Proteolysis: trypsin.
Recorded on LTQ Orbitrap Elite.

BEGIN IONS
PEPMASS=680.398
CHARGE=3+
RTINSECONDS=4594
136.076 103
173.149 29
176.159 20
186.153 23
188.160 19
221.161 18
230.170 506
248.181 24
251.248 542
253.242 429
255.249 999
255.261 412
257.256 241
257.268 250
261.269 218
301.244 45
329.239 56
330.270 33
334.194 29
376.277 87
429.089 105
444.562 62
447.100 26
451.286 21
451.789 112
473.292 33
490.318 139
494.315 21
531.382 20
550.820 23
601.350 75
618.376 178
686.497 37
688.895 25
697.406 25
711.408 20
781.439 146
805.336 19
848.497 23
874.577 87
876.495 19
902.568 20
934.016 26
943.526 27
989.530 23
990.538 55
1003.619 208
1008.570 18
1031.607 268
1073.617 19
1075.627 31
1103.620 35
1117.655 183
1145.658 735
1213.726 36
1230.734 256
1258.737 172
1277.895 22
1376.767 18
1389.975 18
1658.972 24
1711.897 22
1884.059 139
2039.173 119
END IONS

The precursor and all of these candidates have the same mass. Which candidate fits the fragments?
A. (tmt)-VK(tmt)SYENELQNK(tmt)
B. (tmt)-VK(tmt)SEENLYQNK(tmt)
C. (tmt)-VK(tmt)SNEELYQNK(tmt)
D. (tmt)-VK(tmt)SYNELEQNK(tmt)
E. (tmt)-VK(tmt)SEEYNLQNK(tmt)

Answer B: (tmt)-VK(tmt)SEENLYQNK(tmt). Series b and y, matched ions: 6 for A, 13 for B, 9 for C, 7 for D and 10 for E.

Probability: 99%
Assigned peaks:
m/z 136.08: imm Y
m/z 230.17: tag ion
m/z 301.24: a1
m/z 329.24: b1
m/z 376.28: y1
m/z 451.79: b4(2+)
m/z 473.29: y2-NH3
m/z 490.32: y2
m/z 601.35: y3-NH3
m/z 618.38: y3
m/z 686.50: b2
m/z 711.41: b8(2+)
m/z 781.44: y4
m/z 874.58: a4
m/z 902.57: b4
m/z 1003.62: a5
m/z 1008.57: y6
m/z 1031.61: b5
m/z 1117.66: a6
m/z 1145.66: b6
m/z 1258.74: b7
m/z 2039.17: p